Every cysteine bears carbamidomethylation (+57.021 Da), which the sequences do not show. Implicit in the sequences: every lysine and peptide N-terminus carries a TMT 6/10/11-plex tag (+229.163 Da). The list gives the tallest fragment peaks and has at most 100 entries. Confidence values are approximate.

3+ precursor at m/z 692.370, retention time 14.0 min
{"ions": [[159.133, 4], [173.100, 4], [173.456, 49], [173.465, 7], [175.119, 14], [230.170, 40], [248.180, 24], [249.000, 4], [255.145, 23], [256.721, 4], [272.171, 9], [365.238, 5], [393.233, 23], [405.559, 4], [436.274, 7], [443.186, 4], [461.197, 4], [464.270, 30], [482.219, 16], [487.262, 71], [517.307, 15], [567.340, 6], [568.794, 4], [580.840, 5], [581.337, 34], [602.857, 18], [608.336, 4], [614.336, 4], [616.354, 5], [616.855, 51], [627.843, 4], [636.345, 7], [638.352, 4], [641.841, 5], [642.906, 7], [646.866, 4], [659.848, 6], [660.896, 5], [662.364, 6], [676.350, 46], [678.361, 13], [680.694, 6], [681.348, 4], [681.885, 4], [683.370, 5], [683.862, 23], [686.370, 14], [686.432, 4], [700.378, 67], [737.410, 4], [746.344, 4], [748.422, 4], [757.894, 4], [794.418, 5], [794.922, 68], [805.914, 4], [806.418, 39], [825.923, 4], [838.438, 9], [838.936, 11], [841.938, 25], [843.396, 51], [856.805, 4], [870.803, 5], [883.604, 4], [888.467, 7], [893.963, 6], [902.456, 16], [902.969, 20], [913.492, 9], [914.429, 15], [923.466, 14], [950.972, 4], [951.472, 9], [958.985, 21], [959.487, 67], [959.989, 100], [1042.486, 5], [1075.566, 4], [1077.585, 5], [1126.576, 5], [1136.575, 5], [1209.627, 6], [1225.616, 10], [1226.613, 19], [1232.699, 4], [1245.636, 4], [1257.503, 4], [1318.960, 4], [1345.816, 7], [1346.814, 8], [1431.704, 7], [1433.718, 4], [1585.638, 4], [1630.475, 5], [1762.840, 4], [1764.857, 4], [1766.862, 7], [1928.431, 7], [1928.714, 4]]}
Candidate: YAPDKQAPGSDSQPR (confidence 0.99)
Mods: only the fixed ones
Intensity explained: 51%
Source protein: Sphingomyelin phosphodiesterase 4 (SMPD4, Q9NXE4)
Organism: Homo sapiens
Precursor neutral mass: 2074.088 Da
Order taken from the database: G9-S10
Peaks accounted for: y1 (175.119) | tag ion (230.170) | y2-NH3 (255.145) | y2 (272.171) | a1 (365.238) | b1 (393.233) | a2 (436.274) | b2 (464.270) | y4 (487.262) | b5^2+ (517.307) | b6^2+ (581.337) | b7-NH3^2+ (608.336) | b7^2+ (616.855) | b4 (676.350) | parent-H2O^3+ (686.370) | y11^2+ (700.378) | b10^2+ (737.410) | y7 (746.344) | y12^2+ (757.894) | b11^2+ (794.922) | y13^2+ (806.418) | b12^2+ (838.438) | b12^2+ isotope (838.936) | y14^2+ (841.938) | y8 (843.396) | b13-NH3^2+ (893.963) | b13^2+ (902.456) | y9 (914.429) | y10 (1042.486) | b7 (1232.699)

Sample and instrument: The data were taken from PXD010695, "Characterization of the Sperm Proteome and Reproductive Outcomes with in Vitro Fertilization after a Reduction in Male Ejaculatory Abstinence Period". Source species: Homo sapiens. Recorded for this sample: material: sperm from semen; clinical group: normal. Protein digestion was performed with trypsin. Mass spectrometer Orbitrap Fusion, fragmentation HCD.